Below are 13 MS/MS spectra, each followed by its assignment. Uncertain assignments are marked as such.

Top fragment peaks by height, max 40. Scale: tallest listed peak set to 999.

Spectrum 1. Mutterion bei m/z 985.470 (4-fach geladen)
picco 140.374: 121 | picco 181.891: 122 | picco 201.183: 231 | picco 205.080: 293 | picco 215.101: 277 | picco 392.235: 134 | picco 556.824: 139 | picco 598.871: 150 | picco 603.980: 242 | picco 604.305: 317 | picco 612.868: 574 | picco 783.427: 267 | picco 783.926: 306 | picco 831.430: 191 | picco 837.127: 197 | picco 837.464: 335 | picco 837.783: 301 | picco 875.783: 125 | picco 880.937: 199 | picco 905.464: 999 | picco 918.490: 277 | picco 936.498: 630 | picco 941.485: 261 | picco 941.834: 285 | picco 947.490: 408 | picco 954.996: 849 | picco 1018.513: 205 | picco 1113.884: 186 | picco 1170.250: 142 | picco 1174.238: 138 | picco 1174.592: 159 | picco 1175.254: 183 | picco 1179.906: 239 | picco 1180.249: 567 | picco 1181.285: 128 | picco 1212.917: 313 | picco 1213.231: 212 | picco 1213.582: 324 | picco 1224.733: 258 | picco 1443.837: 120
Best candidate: (itraq8)-RLIEHTGLPEDEDVPAK(itraq8)DES(ph)PDTSDAEVDA, probability 0.45; or (itraq8)-RLIEHTGLPEDEDVPAK(itraq8)DESPDTS(ph)DAEVDA, probability 0.10
Precursor neutral mass: 3937.851 Da
Ions assigned, assuming the first: 205.080 [y2] | 603.980 [b13^3+] | 612.868 [b8^2+] | 783.427 [b11^2+] | 783.926 [b11^2+ 13C] | 837.127 [b17^3+] | 837.464 [b17^3+ 13C] | 905.464 [b13^2+] | 918.490 [b19^3+] | 954.996 [b14^2+] | 1224.733 [b8]

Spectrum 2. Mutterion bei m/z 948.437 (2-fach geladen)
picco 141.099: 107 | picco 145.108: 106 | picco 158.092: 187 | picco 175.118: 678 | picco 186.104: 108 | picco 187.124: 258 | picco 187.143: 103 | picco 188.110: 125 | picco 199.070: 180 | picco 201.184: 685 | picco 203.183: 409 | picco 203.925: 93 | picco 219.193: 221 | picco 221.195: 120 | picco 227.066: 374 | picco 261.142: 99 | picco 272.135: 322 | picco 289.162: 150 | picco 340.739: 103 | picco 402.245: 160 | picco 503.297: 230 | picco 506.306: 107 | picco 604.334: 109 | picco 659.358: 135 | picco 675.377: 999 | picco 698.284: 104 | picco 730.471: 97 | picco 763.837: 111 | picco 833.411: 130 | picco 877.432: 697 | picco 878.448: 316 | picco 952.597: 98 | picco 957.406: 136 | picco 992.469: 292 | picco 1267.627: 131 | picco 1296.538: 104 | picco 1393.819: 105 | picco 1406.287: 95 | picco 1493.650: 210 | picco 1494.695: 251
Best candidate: (ac)-S(ph)DK(itraq8)FDSDATTLNR, probability 0.99
Monoisotopic mass: 1894.8617 Da
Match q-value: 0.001
Precursor neutral mass: 1894.859 Da
Residues the ladder does not order: S1-F4, S6-D7
Ions assigned: 158.092 [y1-NH3] | 175.118 [y1] | 227.066 [b2-H3PO4] | 272.135 [y2-NH3] | 289.162 [y2] | 402.245 [y3] | 503.297 [y4] | 604.334 [y5] | 659.358 [b3-H3PO4] | 675.377 [y6] | 877.432 [y8] | 992.469 [y9]

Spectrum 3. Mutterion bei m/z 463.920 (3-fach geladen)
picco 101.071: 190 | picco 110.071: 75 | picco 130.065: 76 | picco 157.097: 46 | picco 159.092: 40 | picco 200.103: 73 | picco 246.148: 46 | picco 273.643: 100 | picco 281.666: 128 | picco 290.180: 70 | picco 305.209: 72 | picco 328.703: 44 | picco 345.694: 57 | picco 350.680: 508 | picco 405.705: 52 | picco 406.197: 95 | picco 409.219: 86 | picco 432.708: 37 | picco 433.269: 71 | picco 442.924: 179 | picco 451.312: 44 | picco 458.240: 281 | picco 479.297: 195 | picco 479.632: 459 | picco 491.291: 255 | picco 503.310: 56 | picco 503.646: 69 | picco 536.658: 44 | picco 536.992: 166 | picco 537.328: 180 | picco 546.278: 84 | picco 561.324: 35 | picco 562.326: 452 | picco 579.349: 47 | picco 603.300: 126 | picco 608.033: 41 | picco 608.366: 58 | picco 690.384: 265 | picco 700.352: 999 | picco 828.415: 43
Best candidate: (itraq8)-WAQPGHFSR, probability 0.90
Monoisotopic mass: 1388.7256 Da
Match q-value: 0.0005
Precursor neutral mass: 1388.738 Da
Residues the ladder does not order: F7-R9
Ions assigned: 101.071 [Q immonium] | 110.071 [H immonium] | 159.092 [W immonium] | 200.103 [internal-AQ] | 273.643 [y4^2+] | 350.680 [y6^2+] | 405.705 [y7-H2O^2+] | 406.197 [y7-NH3^2+] | 409.219 [y3] | 458.240 [precursor-NH3^3+] | 491.291 [b1] | 546.278 [y4] | 562.326 [b2] | 603.300 [y5] | 690.384 [b3] | 700.352 [y6] | 828.415 [y7]

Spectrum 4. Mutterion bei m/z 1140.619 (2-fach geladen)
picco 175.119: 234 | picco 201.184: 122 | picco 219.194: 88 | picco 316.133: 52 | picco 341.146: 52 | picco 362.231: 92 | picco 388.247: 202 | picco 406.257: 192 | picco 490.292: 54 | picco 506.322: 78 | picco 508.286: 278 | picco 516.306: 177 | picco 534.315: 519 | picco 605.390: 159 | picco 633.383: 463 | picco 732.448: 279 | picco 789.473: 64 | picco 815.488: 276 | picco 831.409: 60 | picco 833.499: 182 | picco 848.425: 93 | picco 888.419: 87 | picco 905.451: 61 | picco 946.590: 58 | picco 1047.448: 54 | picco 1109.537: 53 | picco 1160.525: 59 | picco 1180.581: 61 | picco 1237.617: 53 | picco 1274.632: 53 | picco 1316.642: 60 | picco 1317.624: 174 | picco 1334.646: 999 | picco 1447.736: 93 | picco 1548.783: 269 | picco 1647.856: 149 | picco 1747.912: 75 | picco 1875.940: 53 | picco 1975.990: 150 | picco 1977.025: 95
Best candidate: (itraq8)-TQVVTIPGAGFGPGGEGYLR, probability 0.99
Monoisotopic mass: 2279.2217 Da
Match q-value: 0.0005
Precursor neutral mass: 2279.223 Da
Residues the ladder does not order: G10-F11, P13-E16, G17-L19
Ions assigned: 175.119 [y1] | 341.146 [internal-PGGE] | 406.257 [b1] | 506.322 [a2] | 508.286 [y4] | 516.306 [b2-H2O] | 534.315 [b2] | 605.390 [a3] | 633.383 [b3] | 732.448 [b4] | 815.488 [b5-H2O] | 831.409 [y8-NH3] | 833.499 [b5] | 848.425 [y8] | 888.419 [y9-NH3] | 905.451 [y9] | 946.590 [b6] | 1109.537 [y11] | 1180.581 [y12] | 1237.617 [y13] | 1316.642 [y14-H2O] | 1317.624 [y14-NH3] | 1334.646 [y14] | 1447.736 [y15] | 1548.783 [y16] | 1647.856 [y17] | 1975.990 [b18-NH3]

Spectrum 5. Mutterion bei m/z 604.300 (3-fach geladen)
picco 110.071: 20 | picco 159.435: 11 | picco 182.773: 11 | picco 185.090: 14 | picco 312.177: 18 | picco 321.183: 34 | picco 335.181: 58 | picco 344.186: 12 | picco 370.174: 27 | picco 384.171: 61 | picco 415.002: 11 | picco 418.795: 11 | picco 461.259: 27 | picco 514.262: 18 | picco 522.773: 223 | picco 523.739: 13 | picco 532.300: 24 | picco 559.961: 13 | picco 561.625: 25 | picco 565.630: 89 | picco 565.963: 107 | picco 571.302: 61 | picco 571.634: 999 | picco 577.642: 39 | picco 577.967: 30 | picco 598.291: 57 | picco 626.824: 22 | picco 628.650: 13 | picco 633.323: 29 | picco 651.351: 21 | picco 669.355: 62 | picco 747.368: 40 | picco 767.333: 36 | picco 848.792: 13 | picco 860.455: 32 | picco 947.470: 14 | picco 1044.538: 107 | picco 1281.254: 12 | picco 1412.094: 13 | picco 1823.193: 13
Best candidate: (itraq8)-SS(ph)AHPSLNGSLGGSR, probability 0.50; or (itraq8)-S(ph)SAHPSLNGSLGGSR, probability 0.40
Precursor neutral mass: 1809.878 Da
Ions assigned, assuming the first: 110.071 [H immonium] | 185.090 [internal-PS] | 335.181 [b4-H3PO4^2+] | 384.171 [b4^2+] | 461.259 [b2-H3PO4] | 514.262 [y11-NH3^2+] | 522.773 [y11^2+] | 532.300 [b3-H3PO4] | 571.634 [precursor-H3PO4^3+] | 598.291 [precursor-H2O^3+] | 626.824 [y13^2+] | 633.323 [y7] | 669.355 [b4-H3PO4] | 747.368 [y8] | 767.333 [b4] | 860.455 [y9] | 1044.538 [y11]

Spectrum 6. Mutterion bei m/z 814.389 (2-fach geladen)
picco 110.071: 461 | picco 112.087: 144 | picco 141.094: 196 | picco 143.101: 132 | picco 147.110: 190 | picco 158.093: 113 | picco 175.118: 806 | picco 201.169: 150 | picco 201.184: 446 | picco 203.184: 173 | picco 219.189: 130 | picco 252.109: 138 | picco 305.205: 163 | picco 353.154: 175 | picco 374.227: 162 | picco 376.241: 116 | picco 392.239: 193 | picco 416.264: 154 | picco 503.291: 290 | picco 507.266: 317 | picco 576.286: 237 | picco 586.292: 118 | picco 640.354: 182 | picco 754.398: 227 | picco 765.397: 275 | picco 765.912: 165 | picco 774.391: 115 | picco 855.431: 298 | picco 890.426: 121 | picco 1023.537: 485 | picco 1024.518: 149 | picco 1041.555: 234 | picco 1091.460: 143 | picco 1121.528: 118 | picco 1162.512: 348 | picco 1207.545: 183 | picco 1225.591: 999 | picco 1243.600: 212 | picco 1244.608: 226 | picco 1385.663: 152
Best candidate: (itraq8)-SDS(ph)VTNHSGALR, probability 0.95
Monoisotopic mass: 1626.7670 Da
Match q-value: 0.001
Precursor neutral mass: 1626.763 Da
Residues the ladder does not order: S3-V4, G9-L11
Ions assigned: 110.071 [H immonium] | 112.087 [R-NH3 immonium] | 158.093 [y1-NH3] | 175.118 [y1] | 252.109 [internal-NH] | 353.154 [internal-TNH] | 392.239 [b1] | 416.264 [y4] | 503.291 [y5] | 507.266 [b2] | 576.286 [b3-H3PO4] | 586.292 [b9-H3PO4^2+] | 640.354 [y6] | 754.398 [y7] | 765.397 [precursor-H3PO4^2+] | 855.431 [y8] | 1023.537 [y10-H3PO4] | 1121.528 [y10]

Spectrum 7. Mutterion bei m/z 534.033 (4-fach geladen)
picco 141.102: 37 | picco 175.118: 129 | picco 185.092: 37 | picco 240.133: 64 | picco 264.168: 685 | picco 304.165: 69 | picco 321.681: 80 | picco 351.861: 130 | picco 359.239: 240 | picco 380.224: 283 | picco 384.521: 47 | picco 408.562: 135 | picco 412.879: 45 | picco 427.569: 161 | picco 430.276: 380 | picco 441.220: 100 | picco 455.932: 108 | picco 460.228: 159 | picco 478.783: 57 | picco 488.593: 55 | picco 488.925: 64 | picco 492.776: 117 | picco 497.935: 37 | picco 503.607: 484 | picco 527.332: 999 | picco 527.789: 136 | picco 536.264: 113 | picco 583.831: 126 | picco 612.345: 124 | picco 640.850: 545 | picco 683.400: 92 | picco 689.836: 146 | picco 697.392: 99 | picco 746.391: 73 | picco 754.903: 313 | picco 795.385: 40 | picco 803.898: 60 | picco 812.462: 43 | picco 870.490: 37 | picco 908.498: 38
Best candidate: (itraq8)-SLDRAHS(ph)LGGLDPAALR, probability 0.95
Monoisotopic mass: 2132.1046 Da
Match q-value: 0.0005
Precursor neutral mass: 2132.103 Da
Residues the ladder does not order: S1-H6, L8-G9, A15-L16
Ions assigned: 175.118 [y1] | 240.133 [internal-PAA] | 264.168 [y5^2+] | 321.681 [y6^2+] | 359.239 [y3] | 380.224 [b4-NH3^2+] | 384.521 [b7^3+] | 430.276 [y4] | 441.220 [b9^3+] | 460.228 [b10^3+] | 492.776 [b6^2+] | 527.332 [y5] | 536.264 [b12^3+] | 583.831 [b8-H3PO4^2+] | 612.345 [b9-H3PO4^2+] | 640.850 [b10-H3PO4^2+] | 689.836 [b10^2+] | 697.392 [b11-H3PO4^2+] | 746.391 [b11^2+] | 754.903 [b12-H3PO4^2+] | 795.385 [b12-NH3^2+] | 803.898 [b12^2+] | 812.462 [y8]

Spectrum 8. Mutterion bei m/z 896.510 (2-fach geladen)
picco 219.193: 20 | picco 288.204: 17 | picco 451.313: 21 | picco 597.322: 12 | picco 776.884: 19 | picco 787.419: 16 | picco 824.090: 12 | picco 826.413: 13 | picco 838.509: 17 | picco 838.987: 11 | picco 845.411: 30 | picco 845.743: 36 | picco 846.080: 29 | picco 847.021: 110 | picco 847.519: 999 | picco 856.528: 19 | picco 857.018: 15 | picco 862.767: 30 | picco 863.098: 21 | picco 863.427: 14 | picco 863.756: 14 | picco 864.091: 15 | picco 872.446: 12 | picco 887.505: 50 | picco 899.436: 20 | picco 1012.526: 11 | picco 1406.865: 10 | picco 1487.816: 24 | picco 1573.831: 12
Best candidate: (itraq8)-GTSLLEK(itraq8)S(ph)LR, probability 0.25; or (itraq8)-GTS(ph)LLEK(itraq8)SLR, probability 0.20; or (itraq8)-GT(ph)SLLEK(itraq8)SLR, probability 0.10
Precursor neutral mass: 1791.005 Da
Ions assigned, assuming the first: 288.204 [y2] | 847.519 [precursor-H3PO4^2+] | 887.505 [y4] | 1406.865 [b8-H3PO4] | 1487.816 [b8-NH3]

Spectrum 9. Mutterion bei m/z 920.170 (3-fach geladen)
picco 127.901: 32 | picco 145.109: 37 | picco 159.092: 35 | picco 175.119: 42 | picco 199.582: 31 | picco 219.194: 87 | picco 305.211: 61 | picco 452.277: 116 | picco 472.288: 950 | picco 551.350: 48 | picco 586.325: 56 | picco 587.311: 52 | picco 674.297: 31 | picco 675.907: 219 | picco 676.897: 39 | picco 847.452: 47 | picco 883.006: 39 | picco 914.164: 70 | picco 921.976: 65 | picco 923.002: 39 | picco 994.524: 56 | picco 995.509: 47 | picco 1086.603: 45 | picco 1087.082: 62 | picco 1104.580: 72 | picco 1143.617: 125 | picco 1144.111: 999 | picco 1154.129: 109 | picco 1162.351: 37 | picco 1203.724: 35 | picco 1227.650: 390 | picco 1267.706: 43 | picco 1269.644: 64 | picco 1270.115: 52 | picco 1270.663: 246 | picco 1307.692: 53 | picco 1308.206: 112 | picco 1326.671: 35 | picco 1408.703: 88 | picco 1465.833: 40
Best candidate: (itraq8)-FVAENEWIDFLAK(itraq8)DPSIR, probability 0.99
Monoisotopic mass: 2757.4951 Da
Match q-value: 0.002
Precursor neutral mass: 2757.488 Da
Residues the ladder does not order: A3-E6, W7-I8, L11-K13, P15-I17
Ions assigned: 159.092 [W immonium] | 175.119 [y1] | 305.211 [cleaved tag] | 452.277 [b1] | 472.288 [y4] | 551.350 [b2] | 587.311 [y5] | 675.907 [y9^2+] | 847.452 [b5-H2O] | 883.006 [y12^2+] | 914.164 [precursor-H2O^3+] | 994.524 [b6] | 1086.603 [b13^2+] | 1104.580 [y16^2+] | 1144.111 [b14^2+] | 1154.129 [y17^2+] | 1203.724 [y8] | 1227.650 [b16-NH3^2+] | 1408.703 [b9] | 1465.833 [y10]

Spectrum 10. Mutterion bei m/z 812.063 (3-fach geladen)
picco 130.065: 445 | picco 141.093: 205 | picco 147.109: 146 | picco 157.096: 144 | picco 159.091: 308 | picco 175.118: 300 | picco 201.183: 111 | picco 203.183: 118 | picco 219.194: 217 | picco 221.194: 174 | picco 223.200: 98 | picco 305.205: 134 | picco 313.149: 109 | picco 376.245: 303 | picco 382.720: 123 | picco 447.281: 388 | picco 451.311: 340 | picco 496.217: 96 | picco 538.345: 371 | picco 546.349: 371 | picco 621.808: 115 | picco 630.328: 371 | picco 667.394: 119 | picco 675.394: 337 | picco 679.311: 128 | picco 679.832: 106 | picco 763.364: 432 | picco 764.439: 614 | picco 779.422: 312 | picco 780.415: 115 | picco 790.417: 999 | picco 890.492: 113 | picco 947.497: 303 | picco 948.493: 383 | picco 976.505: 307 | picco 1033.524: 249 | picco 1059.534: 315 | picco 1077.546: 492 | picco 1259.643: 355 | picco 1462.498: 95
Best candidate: (itraq8)-AAVEDWTPSQGGS(ph)PESK(itraq8), probability 0.98
Monoisotopic mass: 2433.1675 Da
Precursor neutral mass: 2433.167 Da
Residues the ladder does not order: P8-S13
Ions assigned: 159.091 [W immonium] | 313.149 [internal-PSQ] | 376.245 [b1] | 382.720 [y4^2+] | 447.281 [b2] | 451.311 [y1] | 538.345 [y2] | 546.349 [b3] | 630.328 [y10-H3PO4^2+] | 667.394 [y3] | 675.394 [b4] | 679.311 [y10^2+] | 764.439 [y4] | 790.417 [b5] | 890.492 [y6-H3PO4] | 947.497 [y7-H3PO4] | 976.505 [b6] | 1059.534 [b7-H2O] | 1077.546 [b7] | 1259.643 [y10-H3PO4]

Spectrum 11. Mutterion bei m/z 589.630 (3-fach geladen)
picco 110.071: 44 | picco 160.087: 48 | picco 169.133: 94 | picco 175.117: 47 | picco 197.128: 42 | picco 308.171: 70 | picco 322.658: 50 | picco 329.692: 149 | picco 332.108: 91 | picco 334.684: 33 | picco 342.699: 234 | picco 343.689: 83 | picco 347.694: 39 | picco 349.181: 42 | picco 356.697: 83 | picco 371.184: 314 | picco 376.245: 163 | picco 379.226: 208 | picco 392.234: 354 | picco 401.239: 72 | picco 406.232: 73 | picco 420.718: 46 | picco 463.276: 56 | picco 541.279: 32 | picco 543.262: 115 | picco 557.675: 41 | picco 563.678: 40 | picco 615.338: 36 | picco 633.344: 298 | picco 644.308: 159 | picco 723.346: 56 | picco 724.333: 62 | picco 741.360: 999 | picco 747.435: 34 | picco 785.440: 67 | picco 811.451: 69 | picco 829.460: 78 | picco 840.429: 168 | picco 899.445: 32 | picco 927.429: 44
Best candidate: (itraq8)-ASTS(ph)PVVPTGHSSR, probability 0.85; or (itraq8)-AST(ph)SPVVPTGHSSR, probability 0.15
Monoisotopic mass: 1765.8667 Da
Precursor neutral mass: 1765.868 Da
Residues the ladder does not order: T3-V6, G10-H11
Ions assigned, assuming the first: 110.071 [H immonium] | 169.133 [internal-PV-CO] | 175.117 [y1] | 197.128 [internal-PV] | 322.658 [y6^2+] | 349.181 [y3] | 371.184 [y7^2+] | 376.245 [b1] | 420.718 [y8^2+] | 463.276 [b2] | 543.262 [y5] | 633.344 [b4-H3PO4] | 644.308 [y6] | 723.346 [y7-H2O] | 724.333 [y7-NH3] | 741.360 [y7] | 829.460 [b6-H3PO4] | 840.429 [y8]

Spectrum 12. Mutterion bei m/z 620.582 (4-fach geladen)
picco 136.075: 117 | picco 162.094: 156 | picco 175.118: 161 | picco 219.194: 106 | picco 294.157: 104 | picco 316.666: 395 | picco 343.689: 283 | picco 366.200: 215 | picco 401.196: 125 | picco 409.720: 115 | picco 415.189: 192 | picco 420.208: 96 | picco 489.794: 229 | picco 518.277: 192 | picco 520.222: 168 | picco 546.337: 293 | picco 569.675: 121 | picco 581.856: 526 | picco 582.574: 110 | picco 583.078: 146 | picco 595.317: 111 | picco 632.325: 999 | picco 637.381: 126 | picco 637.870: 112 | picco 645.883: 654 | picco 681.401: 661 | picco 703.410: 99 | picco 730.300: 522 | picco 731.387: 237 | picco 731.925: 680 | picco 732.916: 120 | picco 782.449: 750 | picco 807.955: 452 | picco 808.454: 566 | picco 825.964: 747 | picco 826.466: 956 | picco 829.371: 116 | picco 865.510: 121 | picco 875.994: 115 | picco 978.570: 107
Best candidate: (itraq8)-S(ph)SGNVSTTAQALLEK(itraq8)ER, probability 0.50; or (itraq8)-SS(ph)GNVSTTAQALLEK(itraq8)ER, probability 0.50
Precursor neutral mass: 2478.299 Da
Ions assigned, assuming the first: 175.118 [y1] | 489.794 [y5^2+] | 546.337 [y6^2+] | 581.856 [y7^2+] | 632.325 [b4-H3PO4] | 645.883 [y8^2+] | 681.401 [y9^2+] | 730.300 [b4] | 731.387 [b5-H3PO4] | 731.925 [y10^2+] | 782.449 [y11^2+] | 825.964 [y12^2+] | 826.466 [y12^2+ 13C] | 829.371 [b5]

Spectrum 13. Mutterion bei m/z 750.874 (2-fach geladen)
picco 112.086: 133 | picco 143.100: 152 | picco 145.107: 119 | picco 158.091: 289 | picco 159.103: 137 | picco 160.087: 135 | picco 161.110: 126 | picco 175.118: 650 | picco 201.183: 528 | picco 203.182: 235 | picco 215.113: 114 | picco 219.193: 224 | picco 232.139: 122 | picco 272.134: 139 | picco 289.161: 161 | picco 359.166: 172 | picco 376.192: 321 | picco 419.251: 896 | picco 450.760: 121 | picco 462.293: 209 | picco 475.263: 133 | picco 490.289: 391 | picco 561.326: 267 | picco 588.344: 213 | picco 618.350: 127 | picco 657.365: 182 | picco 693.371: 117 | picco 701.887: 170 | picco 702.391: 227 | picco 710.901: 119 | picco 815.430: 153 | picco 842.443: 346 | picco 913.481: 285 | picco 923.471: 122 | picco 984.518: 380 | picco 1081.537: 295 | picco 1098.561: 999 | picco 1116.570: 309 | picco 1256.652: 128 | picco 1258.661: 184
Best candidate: (itraq8)-NAAGQS(ph)LVSGGR, probability 0.99
Monoisotopic mass: 1499.7400 Da
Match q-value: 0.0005
Precursor neutral mass: 1499.733 Da
Residues the ladder does not order: Q5-S6
Ions assigned: 112.086 [R-NH3 immonium] | 158.091 [y1-NH3] | 175.118 [y1] | 215.113 [y2-NH3] | 232.139 [y2] | 272.134 [y3-NH3] | 289.161 [y3] | 359.166 [y4-NH3] | 376.192 [y4] | 419.251 [b1] | 462.293 [a2] | 475.263 [y5] | 490.289 [b2] | 561.326 [b3] | 588.344 [y6] | 618.350 [b4] | 657.365 [y7-H3PO4] | 701.887 [precursor-H3PO4^2+] | 702.391 [precursor-H3PO4^2+ 13C] | 815.430 [b6-H3PO4] | 842.443 [y9-H3PO4] | 913.481 [y10-H3PO4] | 984.518 [y11-H3PO4]

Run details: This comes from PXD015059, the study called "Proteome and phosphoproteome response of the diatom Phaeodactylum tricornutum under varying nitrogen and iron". Biological source: Phaeodactylum tricornutum. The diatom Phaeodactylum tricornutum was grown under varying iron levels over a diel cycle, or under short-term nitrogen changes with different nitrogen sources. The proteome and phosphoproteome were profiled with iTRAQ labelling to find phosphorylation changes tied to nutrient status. The digestion used trypsin. The mass spectrometer was LTQ Orbitrap Velos.